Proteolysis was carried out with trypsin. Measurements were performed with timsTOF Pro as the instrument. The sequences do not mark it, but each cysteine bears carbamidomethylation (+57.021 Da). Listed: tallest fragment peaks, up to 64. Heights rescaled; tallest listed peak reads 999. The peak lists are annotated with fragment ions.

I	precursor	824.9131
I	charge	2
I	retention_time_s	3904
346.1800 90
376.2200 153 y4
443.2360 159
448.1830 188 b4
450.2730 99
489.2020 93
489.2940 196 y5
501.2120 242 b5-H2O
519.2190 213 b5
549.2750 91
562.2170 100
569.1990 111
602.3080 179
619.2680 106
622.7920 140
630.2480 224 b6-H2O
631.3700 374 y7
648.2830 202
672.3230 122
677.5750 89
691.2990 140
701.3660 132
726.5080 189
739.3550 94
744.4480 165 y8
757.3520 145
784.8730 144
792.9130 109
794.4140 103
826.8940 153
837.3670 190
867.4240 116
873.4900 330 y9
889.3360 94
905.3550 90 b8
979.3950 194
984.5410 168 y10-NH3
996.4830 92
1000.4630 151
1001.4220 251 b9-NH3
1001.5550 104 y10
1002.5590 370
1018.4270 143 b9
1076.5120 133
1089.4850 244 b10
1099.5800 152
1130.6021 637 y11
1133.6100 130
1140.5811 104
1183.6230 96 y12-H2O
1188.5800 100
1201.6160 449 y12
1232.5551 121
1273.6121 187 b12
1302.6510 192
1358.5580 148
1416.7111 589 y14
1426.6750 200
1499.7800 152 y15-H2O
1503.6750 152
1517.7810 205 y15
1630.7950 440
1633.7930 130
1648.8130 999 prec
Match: MTNTAEQEIAALASAK, probability 99%
Calculated monoisotopic mass: 1647.8138 Da | Precursor mass error: -1.3 ppm | Share of listed intensity explained: 52% | Bond coverage: 11 of 15 | Measured neutral mass: 1647.812 Da